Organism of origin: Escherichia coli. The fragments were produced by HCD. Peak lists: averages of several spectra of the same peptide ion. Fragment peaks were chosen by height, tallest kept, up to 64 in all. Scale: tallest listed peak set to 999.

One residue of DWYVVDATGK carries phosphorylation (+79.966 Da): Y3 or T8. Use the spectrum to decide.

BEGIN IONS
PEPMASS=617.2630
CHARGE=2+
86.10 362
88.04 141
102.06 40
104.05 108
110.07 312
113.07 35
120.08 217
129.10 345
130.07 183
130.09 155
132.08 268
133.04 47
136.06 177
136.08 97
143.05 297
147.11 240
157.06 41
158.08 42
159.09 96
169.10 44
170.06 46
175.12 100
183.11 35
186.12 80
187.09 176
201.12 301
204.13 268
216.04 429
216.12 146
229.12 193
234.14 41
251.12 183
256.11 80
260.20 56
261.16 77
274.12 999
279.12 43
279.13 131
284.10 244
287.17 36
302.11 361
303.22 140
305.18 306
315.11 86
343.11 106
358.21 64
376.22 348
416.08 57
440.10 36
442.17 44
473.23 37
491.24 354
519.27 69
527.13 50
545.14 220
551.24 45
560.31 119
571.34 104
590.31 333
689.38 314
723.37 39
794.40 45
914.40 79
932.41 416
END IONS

With the modification at Y3, the peptide reads DWY[Phospho]VVDATGK. A fit to y4 at 376.22, y5 at 491.24 and y6 at 590.31 is obtained with Y3 and not with T8.

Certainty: very high, 99%
Assignments:
- a2, 274.12
- Y(ph) immonium, 216.04
- y8, 932.41
- b2, 302.11
- y5, 491.24
- y4, 376.22
- y1-H2O, 129.10
- y6, 590.31
- y7, 689.38
- y3, 305.18
- y2, 204.13
- b2-H2O, 284.10
- y1, 147.11
- b3, 545.14
- y1-NH3, 130.09
- a1, 88.04
- int. Y[Phospho]V, 343.11
- Y immonium, 136.08
- W immonium, 159.09
- int. Y[Phospho]V-CO, 315.11
- y2-H2O, 186.12
- y8-H2O, 914.40
- y4-H2O, 358.21
- b3-H2O, 527.13
- y9-NH3++, 551.24
- int. Y[Phospho]VV, 442.17
- y5-H2O, 473.23
- y3-H2O, 287.17